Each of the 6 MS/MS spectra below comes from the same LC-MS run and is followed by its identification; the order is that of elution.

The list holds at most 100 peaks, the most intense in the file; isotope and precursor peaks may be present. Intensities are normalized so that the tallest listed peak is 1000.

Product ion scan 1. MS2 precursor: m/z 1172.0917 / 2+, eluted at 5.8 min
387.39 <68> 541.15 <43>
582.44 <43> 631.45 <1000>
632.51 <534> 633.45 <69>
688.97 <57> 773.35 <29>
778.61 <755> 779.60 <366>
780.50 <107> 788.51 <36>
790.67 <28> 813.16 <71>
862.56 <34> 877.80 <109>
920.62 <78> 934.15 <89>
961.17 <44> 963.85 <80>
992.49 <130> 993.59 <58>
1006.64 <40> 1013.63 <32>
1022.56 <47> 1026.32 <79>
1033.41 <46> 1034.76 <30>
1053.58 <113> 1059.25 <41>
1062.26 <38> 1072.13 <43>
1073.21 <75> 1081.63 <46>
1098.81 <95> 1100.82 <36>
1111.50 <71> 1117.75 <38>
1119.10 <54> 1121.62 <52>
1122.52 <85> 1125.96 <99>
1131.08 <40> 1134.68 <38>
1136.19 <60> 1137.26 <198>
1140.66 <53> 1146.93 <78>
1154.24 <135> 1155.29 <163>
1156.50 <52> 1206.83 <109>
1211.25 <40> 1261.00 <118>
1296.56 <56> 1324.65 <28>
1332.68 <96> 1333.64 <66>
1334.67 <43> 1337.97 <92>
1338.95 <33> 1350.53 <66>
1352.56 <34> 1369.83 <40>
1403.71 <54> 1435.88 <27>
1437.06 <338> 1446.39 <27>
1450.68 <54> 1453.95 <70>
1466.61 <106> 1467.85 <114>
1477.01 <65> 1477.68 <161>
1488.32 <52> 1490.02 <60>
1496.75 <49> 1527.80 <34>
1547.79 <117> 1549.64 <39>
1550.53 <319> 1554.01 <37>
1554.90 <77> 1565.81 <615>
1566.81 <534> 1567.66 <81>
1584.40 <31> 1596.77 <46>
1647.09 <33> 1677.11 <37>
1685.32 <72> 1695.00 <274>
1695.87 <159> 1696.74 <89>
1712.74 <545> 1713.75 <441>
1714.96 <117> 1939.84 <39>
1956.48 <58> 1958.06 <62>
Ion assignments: 387.39 [y3], 631.45 [y5], 632.51 [y5 isotope], 778.61 [y6], 779.60 [y6 isotope], 790.67 [b7], 877.80 [y7 or y15++], 934.15 [y16++], 992.49 [y8], 993.59 [y8 isotope], 1006.64 [b9], 1117.75 [b10-H2O], 1337.97 [y11], 1338.95 [y11 isotope], 1466.61 [b13 or y12], 1547.79 [b14-H2O], 1554.01 [y13], 1565.81 [b14], 1566.81 [b14 isotope], 1695.00 [b15-H2O], 1695.87 [b15-H2O isotope], 1712.74 [b15], 1713.75 [b15 isotope]
Putative peptide: TYVLLAESEESEDVFPFVIR - 0.99
Mods: none
Chemical formula: C108H163N23O35
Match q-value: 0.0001
Residues whose order the peaks leave open: T1-L4, L5-E7, S8-E9, E10-E12, D13-V14, P16-F17, V18-R20

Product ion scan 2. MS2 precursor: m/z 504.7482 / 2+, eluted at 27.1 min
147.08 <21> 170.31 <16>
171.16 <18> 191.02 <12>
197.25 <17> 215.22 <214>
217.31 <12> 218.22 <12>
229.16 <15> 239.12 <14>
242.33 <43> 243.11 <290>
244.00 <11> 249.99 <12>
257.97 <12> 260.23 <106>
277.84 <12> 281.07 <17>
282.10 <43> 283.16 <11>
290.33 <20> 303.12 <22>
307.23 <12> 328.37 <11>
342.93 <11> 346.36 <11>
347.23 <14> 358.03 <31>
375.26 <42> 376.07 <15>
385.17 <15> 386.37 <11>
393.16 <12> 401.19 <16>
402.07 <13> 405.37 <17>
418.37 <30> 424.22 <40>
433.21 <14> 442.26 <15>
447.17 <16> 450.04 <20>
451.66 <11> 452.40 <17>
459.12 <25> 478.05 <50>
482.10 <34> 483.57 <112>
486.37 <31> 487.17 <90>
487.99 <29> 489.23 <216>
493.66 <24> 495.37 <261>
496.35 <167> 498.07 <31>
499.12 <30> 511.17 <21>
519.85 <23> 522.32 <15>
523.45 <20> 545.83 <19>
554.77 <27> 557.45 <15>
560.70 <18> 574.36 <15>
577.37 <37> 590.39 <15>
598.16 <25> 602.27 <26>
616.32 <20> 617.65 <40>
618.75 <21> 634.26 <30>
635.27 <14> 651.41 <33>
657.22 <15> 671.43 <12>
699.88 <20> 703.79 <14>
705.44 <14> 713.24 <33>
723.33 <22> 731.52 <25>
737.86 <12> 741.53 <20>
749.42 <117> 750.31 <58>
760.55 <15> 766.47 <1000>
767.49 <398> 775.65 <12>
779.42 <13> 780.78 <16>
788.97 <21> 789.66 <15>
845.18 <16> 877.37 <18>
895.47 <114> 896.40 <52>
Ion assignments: 147.08 [y1], 215.22 [a2], 243.11 [b2], 260.23 [y2], 375.26 [y3], 376.07 [y3 isotope], 487.17 [b4], 487.99 [b4 isotope], 616.32 [b5-H2O], 651.41 [y5], 749.42 [b6], 750.31 [b6 isotope], 766.47 [y6], 767.49 [y6 isotope], 895.47 [y7], 896.40 [y7 isotope]
Putative peptide: IEDEFDLK - 0.99
Mods: none
Chemical formula: C45H69N9O17
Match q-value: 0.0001
Residues whose order the peaks leave open: none

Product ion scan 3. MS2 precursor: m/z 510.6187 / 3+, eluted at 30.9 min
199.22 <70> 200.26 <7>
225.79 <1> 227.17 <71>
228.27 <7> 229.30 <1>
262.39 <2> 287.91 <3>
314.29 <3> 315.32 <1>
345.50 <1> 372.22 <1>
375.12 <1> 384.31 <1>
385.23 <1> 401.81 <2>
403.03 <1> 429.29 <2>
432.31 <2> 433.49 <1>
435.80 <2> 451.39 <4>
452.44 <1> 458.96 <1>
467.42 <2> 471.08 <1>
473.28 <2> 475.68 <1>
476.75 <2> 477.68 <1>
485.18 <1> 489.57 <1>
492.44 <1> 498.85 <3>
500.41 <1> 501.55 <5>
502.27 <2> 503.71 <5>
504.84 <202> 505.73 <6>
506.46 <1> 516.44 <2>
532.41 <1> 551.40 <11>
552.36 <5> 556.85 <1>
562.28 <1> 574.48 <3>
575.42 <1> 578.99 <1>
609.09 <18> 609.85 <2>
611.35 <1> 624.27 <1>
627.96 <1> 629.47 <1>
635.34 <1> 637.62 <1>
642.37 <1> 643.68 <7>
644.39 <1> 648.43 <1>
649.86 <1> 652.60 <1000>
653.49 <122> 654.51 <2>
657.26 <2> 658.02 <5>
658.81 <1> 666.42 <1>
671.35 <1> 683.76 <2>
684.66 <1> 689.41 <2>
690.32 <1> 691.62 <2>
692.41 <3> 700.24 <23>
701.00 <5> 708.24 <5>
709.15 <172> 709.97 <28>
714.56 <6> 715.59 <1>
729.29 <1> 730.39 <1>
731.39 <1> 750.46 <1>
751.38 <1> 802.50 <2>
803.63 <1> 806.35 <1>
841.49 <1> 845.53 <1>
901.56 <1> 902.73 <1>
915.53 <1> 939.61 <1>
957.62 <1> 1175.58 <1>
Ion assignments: 199.22 [a2], 227.17 [b2], 504.84 [precursor-H2O+++], 652.60 [y12++], 709.15 [y13++]
Putative peptide: ILSDAEVLDALKDK - 0.90
Mods: none
Chemical formula: C67H116N16O24
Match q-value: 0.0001
Residues whose order the peaks leave open: S3-K14

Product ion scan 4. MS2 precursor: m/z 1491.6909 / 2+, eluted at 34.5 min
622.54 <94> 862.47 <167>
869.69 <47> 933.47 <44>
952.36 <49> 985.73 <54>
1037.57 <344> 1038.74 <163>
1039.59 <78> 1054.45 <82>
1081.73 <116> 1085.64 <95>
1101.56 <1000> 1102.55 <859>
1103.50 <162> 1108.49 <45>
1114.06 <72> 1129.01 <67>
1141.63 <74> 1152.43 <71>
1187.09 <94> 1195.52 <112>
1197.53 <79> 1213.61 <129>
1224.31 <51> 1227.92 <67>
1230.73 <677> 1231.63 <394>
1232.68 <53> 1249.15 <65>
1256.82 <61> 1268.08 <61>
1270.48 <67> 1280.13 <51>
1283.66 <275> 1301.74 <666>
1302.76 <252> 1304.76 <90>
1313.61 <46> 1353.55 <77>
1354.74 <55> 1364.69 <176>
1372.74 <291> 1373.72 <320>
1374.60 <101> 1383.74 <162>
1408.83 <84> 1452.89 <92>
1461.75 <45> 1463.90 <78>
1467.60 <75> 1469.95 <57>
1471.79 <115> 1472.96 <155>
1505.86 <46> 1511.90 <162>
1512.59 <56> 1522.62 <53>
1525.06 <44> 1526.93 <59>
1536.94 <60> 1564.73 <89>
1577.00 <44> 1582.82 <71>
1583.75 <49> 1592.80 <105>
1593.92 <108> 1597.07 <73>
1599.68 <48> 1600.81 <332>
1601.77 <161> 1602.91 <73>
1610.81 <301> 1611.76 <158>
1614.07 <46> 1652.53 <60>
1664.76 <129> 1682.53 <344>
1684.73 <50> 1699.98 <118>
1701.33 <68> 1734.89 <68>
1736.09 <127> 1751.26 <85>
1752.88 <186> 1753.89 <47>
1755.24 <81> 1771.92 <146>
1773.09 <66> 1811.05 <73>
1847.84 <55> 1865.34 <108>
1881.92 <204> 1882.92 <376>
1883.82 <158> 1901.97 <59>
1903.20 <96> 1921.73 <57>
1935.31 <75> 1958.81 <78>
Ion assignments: 862.47 [y7], 933.47 [y8], 1081.73 [b10], 1101.56 [y10], 1102.55 [y10 isotope], 1195.52 [b11-NH3], 1213.61 [y11-NH3], 1230.73 [y11], 1231.63 [y11 isotope], 1283.66 [b12], 1301.74 [y12], 1302.76 [y12 isotope], 1364.69 [b13-H2O], 1372.74 [y13], 1471.79 [y14], 1592.80 [b15-H2O], 1593.92 [b15-H2O isotope], 1600.81 [y15], 1601.77 [y15 isotope], 1610.81 [b15], 1611.76 [b15 isotope], 1699.98 [y16], 1734.89 [b17-H2O], 1752.88 [b17], 1881.92 [b18], 1901.97 [y18]
Putative peptide: SASAYETEELMAVEVAAEPAAENSPM[Oxidation]LR - 0.90
Mods: oxidation on M26
Chemical formula: C125H200N32O48S2
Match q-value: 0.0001
Residues whose order the peaks leave open: S1-L10, M11-A12, P19-A20, E22-R28

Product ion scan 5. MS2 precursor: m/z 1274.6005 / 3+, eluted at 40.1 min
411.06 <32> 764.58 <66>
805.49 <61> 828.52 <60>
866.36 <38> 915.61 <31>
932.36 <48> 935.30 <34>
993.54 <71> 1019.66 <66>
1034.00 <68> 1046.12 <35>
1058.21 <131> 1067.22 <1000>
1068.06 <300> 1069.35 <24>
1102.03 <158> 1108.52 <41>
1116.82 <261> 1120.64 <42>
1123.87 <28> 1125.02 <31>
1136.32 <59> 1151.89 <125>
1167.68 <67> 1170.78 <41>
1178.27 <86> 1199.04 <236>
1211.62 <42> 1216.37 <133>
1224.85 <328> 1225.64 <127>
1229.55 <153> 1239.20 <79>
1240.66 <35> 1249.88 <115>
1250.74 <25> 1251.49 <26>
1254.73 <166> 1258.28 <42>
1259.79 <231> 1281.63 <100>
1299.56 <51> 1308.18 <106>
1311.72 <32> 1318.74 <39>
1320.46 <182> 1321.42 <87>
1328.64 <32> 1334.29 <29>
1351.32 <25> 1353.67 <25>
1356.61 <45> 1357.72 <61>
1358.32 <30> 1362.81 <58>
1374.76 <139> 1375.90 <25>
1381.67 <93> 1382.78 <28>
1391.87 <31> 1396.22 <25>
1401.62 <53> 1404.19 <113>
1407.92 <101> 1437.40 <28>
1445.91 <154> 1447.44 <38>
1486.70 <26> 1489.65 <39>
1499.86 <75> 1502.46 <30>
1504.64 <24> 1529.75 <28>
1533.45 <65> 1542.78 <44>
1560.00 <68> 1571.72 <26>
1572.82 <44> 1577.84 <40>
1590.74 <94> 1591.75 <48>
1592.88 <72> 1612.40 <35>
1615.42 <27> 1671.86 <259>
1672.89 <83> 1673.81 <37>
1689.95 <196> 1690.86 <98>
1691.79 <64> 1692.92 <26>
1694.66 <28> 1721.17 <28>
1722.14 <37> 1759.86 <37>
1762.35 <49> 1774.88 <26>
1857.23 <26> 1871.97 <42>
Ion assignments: 805.49 [y7], 932.36 [b9], 1019.66 [y9], 1067.22 [y20++], 1116.82 [y21++], 1120.64 [y10], 1216.37 [b23++], 1224.85 [y23++], 1249.88 [y11], 1250.74 [y11 isotope], 1320.46 [y12], 1321.42 [y12 isotope], 1374.76 [b13 or y13-NH3], 1391.87 [y13], 1445.91 [y27++], 1489.65 [b14], 1572.82 [b15-H2O], 1577.84 [y15], 1590.74 [b15], 1591.75 [b15 isotope], 1671.86 [b16-H2O], 1672.89 [b16-H2O isotope], 1689.95 [b16]
Putative peptide: TAVDDVMTVEEAIDTVPDTELDAAAETDVTETIVDK - 0.90
Mods: none
Chemical formula: C160H261N37O68S
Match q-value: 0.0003
Residues whose order the peaks leave open: T1-V9, E10-I13, P17-L21, D22-A23, D28-V29, T30-K36

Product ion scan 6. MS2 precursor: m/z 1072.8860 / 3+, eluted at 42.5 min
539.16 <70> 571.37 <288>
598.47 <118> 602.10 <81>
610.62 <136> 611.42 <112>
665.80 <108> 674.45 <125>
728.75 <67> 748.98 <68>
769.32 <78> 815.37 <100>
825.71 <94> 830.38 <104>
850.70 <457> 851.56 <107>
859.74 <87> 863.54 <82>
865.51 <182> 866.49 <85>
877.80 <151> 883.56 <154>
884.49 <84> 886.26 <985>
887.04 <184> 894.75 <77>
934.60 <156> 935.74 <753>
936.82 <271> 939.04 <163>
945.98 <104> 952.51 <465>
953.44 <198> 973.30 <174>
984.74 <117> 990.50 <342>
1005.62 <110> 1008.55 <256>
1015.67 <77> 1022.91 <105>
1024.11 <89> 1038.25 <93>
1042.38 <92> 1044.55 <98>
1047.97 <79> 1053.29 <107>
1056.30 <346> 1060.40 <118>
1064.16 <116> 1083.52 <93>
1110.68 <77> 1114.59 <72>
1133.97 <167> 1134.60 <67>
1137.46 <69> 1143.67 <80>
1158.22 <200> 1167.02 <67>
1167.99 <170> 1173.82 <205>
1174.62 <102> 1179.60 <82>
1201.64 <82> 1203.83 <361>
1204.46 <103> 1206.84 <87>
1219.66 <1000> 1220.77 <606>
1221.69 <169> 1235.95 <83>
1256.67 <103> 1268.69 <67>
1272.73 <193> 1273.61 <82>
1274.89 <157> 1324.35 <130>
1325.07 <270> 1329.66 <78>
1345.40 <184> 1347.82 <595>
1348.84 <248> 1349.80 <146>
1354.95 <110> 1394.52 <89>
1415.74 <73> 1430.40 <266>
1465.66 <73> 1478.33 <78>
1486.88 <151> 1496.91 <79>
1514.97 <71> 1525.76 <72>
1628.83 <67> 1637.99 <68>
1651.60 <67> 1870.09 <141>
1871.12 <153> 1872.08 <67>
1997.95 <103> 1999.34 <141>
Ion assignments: 610.62 [y11++], 674.45 [y12++], 850.70 [b16++], 859.74 [y16++], 865.51 [y7], 866.49 [y7 isotope], 886.26 [b17++], 935.74 [b18++], 952.51 [y8], 953.44 [y8 isotope], 973.30 [y18++], 990.50 [b19-H2O++], 1022.91 [y19++], 1047.97 [b20++], 1083.52 [b21++], 1134.60 [y21-H2O++], 1143.67 [y21++], 1201.64 [y11-H2O], 1219.66 [y11], 1220.77 [y11 isotope], 1272.73 [b12], 1273.61 [b12 isotope], 1329.66 [y12-H2O], 1347.82 [y12], 1348.84 [y12 isotope], 1628.83 [b15], 1870.09 [b18], 1871.12 [b18 isotope], 1997.95 [b19]
Putative peptide: IANDLGFEAEIVNLEAAVQPAVSGLDYLER - 0.90
Mods: none
Chemical formula: C143H226N36O48
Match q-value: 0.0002
Residues whose order the peaks leave open: I1-A9, E10-I11, N13-L14, G24-R30

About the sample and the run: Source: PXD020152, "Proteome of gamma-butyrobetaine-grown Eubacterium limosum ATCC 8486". Source species: Eubacterium limosum. Proteome of Eubacterium limosum grown on gamma-butyrobetaine to identify enzymes for its demethylation. Four biological replicate cultures were analyzed; comparison to lactate-grown cells comes from earlier datasets. Conditions of this sample: strain: ATCC 8486; genome: CP019962.1; material: cells; treatment: gamma-butyrobetaine as growth substrate; dose: 50 mM; medium: defined anaerobic low salt medium. The sample was digested using trypsin. The spectra were recorded on Orbitrap Fusion. The fragment scans are low resolution (about ±0.5 m/z).